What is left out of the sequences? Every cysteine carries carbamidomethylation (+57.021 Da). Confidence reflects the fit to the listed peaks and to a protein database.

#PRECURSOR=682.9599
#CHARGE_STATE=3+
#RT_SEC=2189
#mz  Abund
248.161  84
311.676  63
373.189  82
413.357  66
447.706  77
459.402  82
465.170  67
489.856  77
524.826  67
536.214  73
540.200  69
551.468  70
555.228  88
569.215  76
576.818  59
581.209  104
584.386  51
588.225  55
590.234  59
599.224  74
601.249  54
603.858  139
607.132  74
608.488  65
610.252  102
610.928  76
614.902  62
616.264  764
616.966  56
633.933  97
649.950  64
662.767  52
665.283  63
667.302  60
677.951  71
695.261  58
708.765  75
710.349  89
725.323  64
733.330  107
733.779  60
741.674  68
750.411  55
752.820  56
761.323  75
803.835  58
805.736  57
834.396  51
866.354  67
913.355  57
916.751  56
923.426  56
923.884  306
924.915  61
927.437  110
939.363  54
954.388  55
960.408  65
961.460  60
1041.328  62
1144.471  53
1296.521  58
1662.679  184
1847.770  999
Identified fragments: 248.16 is y2, 590.23 is y8-H2O++, 599.22 is y8++, 616.26 is y15+++, 710.35 is y5, 733.33 is b8-H2O, 752.82 is y11++, 866.35 is y14-H2O++, 923.88 is y15++, 1296.52 is y9, 1662.68 is y13
Top hit: EAPSGTHAVEDY(ph)WFETK (0.90)
Formula: C89H124N21O33P
Monoisotopic mass: 2045.8408 Da
Error: +8.3 ppm
Intensity explained: 29%
Bonds covered: 7 of 16
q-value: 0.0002
Measured neutral mass: 2045.858 Da
Stretches of unproven order: E1-A2, P3-S4, G5-T6, H7-A8, E10-Y12, W13-E15, T16-K17

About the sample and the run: Sample: Homo sapiens. Protein cleavage by trypsin.